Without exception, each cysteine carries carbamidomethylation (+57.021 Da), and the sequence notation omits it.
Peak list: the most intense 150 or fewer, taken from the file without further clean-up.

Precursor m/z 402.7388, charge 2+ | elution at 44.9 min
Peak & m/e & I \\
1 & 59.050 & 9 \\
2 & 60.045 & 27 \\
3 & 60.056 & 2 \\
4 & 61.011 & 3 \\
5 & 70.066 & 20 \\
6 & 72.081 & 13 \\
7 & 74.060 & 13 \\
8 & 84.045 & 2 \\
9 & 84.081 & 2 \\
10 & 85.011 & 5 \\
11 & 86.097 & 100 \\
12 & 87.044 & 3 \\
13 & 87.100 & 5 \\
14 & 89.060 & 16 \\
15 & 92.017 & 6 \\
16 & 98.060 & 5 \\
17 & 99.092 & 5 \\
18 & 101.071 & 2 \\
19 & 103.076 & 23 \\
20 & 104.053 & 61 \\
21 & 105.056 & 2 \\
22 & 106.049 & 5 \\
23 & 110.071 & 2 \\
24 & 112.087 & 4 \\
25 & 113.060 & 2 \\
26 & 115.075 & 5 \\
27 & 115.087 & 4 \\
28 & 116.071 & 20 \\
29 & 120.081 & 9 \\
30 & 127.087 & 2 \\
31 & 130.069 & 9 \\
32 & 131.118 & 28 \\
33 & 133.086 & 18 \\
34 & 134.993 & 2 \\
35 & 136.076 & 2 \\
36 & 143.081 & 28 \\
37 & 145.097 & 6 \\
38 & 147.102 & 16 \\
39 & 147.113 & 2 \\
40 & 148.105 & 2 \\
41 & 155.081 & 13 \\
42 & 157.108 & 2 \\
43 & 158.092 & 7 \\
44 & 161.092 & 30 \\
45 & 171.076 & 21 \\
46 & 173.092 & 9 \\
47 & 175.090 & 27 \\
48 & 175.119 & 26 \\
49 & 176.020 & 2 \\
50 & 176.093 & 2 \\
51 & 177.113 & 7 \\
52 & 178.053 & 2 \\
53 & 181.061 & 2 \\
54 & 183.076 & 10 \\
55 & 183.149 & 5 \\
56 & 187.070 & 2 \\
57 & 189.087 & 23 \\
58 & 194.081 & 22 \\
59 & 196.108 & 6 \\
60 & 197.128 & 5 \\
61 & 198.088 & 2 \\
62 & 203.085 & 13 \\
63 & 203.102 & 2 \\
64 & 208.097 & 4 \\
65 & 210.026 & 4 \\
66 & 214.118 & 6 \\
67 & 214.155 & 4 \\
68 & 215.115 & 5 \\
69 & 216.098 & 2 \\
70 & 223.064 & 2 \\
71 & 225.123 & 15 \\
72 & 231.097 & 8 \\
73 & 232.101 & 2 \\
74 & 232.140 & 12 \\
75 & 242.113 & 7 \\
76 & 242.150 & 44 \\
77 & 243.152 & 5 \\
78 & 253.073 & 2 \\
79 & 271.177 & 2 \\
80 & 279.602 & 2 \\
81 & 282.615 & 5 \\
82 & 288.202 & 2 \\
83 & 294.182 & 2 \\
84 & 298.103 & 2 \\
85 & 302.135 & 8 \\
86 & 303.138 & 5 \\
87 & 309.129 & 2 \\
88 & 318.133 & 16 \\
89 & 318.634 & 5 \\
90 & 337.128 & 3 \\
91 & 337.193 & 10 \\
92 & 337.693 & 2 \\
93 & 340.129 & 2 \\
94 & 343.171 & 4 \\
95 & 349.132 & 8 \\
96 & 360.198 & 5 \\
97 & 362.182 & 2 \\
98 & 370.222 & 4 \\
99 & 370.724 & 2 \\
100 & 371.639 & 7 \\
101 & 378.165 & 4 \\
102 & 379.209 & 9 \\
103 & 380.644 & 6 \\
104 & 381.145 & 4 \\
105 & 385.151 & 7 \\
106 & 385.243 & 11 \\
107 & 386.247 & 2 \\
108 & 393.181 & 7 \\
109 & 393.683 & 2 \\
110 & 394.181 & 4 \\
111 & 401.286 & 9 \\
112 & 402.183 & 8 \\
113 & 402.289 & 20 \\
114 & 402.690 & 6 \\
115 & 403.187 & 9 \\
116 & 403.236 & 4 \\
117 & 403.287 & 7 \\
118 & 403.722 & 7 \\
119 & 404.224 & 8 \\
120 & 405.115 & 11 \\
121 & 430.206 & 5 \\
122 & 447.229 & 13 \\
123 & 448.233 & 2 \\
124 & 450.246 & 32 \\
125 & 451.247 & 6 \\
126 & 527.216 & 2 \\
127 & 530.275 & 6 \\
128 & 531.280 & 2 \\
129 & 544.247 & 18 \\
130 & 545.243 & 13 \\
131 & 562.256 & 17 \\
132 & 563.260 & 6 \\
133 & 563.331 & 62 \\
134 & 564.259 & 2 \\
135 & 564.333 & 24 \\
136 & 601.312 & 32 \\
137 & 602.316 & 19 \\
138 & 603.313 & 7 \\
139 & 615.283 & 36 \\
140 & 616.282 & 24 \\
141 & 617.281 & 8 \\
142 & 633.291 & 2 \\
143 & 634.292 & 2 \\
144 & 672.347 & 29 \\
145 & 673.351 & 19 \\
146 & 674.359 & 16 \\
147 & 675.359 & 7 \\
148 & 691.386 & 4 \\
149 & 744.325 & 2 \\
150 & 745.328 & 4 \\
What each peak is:
m/z 86.10: Imm-L/I
m/z 563.33: y5
m/z 242.15: b2
m/z 450.25: y4
m/z 175.12: y1
m/z 564.33: y5+i
m/z 225.12: b2-NH3
m/z 232.14: y2
m/z 120.08: Imm-F
m/z 379.21: y3
m/z 158.09: y1-NH3
m/z 451.25: y4+i
m/z 87.10: Imm-L/I+i
m/z 243.15: b2+i
m/z 215.12: y2-NH3
m/z 214.16: a2
m/z 691.39: y6
m/z 112.09: Imm-R-NH3
m/z 101.07: Imm-Q
m/z 84.05: Imm-Q-NH3
m/z 362.18: y3-NH3
m/z 157.11: y1-H2O
Plausible peptides:
- LQIAFGR (prob. 99%)
Mods: none | Chemical formula: C37H61N11O9 | Error: -2.9 ppm | Intensity explained: 25% | Backbone bonds with an ion: 6 of 6 | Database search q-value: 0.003 | Organism: Synechocystis sp. | Measured neutral mass: 803.463 Da | Specificity: one end was not made by the enzyme

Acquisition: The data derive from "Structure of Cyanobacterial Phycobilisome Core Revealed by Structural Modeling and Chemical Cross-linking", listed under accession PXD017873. Biological source: Synechocystis sp. PCC 6803 substr. GT-S. Sample conditions: treatment: BS3 chemical cross-linking. Digestion was done with trypsin. What were the spectra measured on? Q Exactive HF.